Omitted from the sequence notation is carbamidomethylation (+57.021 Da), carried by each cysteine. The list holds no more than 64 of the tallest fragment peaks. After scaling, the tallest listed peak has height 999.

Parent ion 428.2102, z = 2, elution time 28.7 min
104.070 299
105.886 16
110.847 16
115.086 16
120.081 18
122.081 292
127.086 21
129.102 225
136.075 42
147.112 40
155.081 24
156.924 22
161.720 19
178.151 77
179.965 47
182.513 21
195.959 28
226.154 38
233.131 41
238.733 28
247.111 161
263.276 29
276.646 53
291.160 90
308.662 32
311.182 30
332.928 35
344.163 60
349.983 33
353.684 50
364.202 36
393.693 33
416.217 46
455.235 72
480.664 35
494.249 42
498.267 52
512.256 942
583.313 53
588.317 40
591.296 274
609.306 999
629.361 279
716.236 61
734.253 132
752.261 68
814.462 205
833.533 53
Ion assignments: 247.111 y2 +PM, 344.163 y3 +P, 155.081 b2 +GP, 311.182 b3 +R, 455.235 b5 +GS, 512.256 b6 +G, 609.306 b7 +P, 353.684 b8^2+ +P, 494.249 b6-H2O, 591.296 b7-H2O, 127.086 a2
Best candidate: GPRGSGPPM (prob. 0.99)
Molecular formula: C35H58N12O11S
Monoisotopic mass: 854.4069 Da
Share of listed intensity explained: 50%
Cleavages seen: 6 of 8
Protein's organism: Homo sapiens
Observed mass: 854.406 Da

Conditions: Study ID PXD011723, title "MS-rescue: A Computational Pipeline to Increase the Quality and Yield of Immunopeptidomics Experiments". Sampled organism(s): Homo sapiens. The sample: strain: Jurkat; material: cells; health: T-cell acute lymphoblastic leukemia; treatment: lysis with sodium deoxycholate; dose: 0.25% (w/v); extract: HLA class I immunoprecipitation (W6/32); fraction: pooled odd fractions. The analysis was done without digesting the sample with a protease. Note that the instrument was Orbitrap Fusion Lumos.